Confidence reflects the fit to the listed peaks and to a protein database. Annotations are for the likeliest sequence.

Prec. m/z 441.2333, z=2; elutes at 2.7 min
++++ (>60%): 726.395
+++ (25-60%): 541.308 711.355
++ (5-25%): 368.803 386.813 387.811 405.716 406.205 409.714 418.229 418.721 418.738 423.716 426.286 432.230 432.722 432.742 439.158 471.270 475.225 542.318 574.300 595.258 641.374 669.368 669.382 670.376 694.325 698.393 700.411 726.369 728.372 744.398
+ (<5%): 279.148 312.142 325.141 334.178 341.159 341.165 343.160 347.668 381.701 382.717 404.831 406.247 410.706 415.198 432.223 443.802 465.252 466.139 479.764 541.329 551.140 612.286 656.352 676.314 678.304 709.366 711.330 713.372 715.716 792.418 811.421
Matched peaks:
341.16,y(3) +QGH
612.29,y(5) +RD
711.36,y(6) +V
405.72,y(7)++ +V
426.29,b(4)
541.31,b(5) +D
669.37,b(6) +Q
726.40,b(7) +G
439.16,y(4)-NH3
595.26,y(5)-NH3
694.33,y(6)-NH3
347.67,y(6)-NH3++
792.42,y(7)-H2O
709.37,b(7)-NH3
641.37,a(6)
698.39,a(7)
432.23,precursor-H2O++
432.72,precursor-NH3++
Sequence: AVVRDQGH
Confidence: 99%
Modified residues: none
Intensity explained: 50%
Bond coverage: 7 of 7
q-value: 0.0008

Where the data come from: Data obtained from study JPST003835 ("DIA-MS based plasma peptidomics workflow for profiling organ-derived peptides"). The origin of the sample is Mus musculus. Experimental condition: material: liver; extract: endogenous peptide extract. Enzyme: none (no digestion step). Data were collected on timsTOF HT.